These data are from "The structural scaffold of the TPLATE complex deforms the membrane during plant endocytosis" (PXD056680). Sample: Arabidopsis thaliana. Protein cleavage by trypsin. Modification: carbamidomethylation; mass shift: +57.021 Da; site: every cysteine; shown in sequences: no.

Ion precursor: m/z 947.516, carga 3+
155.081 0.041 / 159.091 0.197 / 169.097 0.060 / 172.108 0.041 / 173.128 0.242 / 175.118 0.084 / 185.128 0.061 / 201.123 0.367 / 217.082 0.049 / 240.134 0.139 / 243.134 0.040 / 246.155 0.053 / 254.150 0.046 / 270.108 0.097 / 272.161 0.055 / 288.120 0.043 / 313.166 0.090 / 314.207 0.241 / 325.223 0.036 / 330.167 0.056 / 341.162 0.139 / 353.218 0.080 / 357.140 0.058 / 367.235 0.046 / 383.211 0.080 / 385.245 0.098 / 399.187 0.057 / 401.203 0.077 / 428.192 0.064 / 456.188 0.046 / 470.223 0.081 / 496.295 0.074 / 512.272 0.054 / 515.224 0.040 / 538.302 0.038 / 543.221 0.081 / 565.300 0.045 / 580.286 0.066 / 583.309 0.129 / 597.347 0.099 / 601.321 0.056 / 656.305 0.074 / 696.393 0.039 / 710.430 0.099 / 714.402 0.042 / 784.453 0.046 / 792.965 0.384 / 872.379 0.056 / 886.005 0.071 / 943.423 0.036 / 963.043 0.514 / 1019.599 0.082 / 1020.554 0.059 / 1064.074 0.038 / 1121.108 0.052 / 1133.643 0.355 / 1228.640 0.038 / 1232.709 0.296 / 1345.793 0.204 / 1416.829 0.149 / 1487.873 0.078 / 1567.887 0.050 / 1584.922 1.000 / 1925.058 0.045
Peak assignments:
internal PG 155.081
imm. W 159.091
internal PA 169.097
a2 173.128
y1 175.118
internal IA 185.128
b2 201.123
internal SE 217.082
internal PAA 240.134
internal EL 243.134
y2 246.155
internal IAS-H2O 254.150
internal DPG 270.108
internal IAS 272.161
internal ASE 288.120
b3 314.207
internal SEL 330.167
internal PGW 341.162
internal PAAL 353.218
internal SDPG 357.140
b4-H2O 367.235
y3 383.211
b4 385.245
internal IASE 401.203
internal DPGW 456.188
y4 496.295
internal PGWPAA 580.286
b6-H2O 583.309
y5 597.347
b6 601.321
b7-H2O 696.393
y6 710.430
b7 714.402
y15-NH3(2+) 784.453
y15(2+) 792.965
y16(2+) 886.005
y18(2+) 963.043
y9 1019.599
y19(2+) 1020.554
y20(2+) 1064.074
y10 1133.643
y23(2+) 1228.640
y11 1232.709
y12 1345.793
y13 1416.829
y14 1487.873
y15-NH3 1567.887
y15 1584.922
y18 1925.058
Candidates, best first:
1. SIIASELSDPGWPAALVND(-h2o)VLLTLHAR, 85%
Mods: dehydration on D19
Chemical formula: C129H206N34O38
Theoretical neutral mass: 2839.5232 Da
Bonds covered: 21 of 26
Precursor neutral mass: 2839.526 Da